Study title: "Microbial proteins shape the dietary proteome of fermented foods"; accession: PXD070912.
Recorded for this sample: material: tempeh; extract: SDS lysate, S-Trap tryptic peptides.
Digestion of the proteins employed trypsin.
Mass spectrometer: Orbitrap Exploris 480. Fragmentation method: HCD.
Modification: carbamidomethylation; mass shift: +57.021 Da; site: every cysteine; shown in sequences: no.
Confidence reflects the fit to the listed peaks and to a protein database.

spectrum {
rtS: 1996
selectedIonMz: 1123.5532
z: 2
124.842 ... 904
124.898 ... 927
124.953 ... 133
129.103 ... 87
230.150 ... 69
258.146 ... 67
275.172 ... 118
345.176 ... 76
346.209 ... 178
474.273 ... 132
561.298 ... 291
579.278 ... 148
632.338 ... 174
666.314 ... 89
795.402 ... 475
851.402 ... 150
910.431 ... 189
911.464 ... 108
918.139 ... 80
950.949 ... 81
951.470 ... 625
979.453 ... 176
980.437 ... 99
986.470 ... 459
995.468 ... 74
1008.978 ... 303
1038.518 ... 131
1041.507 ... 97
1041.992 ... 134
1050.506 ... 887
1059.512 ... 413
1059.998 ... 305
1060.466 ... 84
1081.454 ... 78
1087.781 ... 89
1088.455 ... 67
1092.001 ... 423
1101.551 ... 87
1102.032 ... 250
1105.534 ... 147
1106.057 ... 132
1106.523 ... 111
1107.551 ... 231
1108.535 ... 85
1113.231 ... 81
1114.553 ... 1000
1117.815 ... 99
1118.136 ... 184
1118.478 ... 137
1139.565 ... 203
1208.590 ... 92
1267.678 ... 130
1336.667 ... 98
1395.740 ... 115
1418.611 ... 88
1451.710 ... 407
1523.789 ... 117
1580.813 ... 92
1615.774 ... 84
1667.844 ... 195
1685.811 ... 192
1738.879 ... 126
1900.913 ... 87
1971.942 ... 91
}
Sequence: TKDYASGGAQKTKDYASGAAQK (confidence 98%)
Mods: none; Molecular formula: C95H152N28O35; Precursor mass error: -2.5 ppm; Matched intensity: 61%; Cleavages seen: 18 of 21; Observed mass: 2245.092 Da; Stretches of unproven order: T1-K2, G8-A9, G18-A19
Labelled peaks:
y2 +QK: 275.172
y3 +A: 346.209
y5 +GA: 474.273
y6 +S: 561.298
y7 +A: 632.338
y8 +Y: 795.402
y9 +D: 910.431
y10 +K: 1038.518
y11 +T: 1139.565
y12 +K: 1267.678
y13 +Q: 1395.740
y15 +GA: 1523.789
y16 +G: 1580.813
y17 +S: 1667.844
y18 +A: 1738.879
y19++ +Y: 951.470
y20++ +D: 1008.978
b2 +TK: 230.150
b3 +D: 345.176
b5 +YA: 579.278
b6 +S: 666.314
b9 +GGA: 851.402
b10 +Q: 979.453
b11 +K: 1107.551
b12 +T: 1208.590
b13 +K: 1336.667
b14 +D: 1451.710
b16 +YA: 1685.811
b19 +SGA: 1900.913
b19++: 950.949
b20 +A: 1971.942
b20++: 986.470
b21++ +Q: 1050.506
y1-H2O: 129.103
y2-NH3: 258.146
b21-H2O++: 1041.507
b21-NH3++: 1041.992
precursor-H2O++: 1114.553